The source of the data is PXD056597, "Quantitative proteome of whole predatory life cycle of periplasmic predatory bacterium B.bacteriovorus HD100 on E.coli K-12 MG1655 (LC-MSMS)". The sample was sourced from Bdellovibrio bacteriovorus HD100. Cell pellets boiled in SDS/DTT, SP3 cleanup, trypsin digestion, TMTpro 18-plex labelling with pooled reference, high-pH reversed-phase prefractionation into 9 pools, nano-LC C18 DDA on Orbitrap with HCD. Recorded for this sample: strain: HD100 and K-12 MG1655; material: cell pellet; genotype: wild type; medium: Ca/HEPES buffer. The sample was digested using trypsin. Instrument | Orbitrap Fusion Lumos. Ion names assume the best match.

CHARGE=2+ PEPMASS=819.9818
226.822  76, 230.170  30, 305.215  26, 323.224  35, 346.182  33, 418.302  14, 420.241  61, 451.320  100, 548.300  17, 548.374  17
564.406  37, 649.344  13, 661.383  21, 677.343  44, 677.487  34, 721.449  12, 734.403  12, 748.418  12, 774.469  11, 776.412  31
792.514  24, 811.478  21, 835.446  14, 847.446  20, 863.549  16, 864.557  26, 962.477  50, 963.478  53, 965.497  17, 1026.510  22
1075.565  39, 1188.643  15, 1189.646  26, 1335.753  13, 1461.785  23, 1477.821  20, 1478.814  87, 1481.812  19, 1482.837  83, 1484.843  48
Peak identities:
- y1, 451.320
- y2, 564.406
- y3, 677.487
- y4, 792.514
- y5, 863.549
- b1, 420.241
- b2, 548.300
- b3, 677.343
- b4, 776.412
- b5, 847.446
- b6, 962.477
- b7, 1075.565
- b8, 1188.643
- a3, 649.344
- a4, 748.418
- intact tag, 305.215
- b6 M+1, 963.478
Sequences that fit:
1) [+304.2071]-DQEVADLLK[+304.2071] (near certain)
Modifications: a TMTpro tag on the N-terminus and a TMTpro tag on K9; Chemical formula: C60[13C]14H125N13[15N]4O23; Precursor mass error: +0.3 ppm; Matched intensity: 46%; Bond coverage: 8 of 8; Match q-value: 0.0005; Protein match: Chorismate synthase (aroC, Q6MHP7); Location: 194-202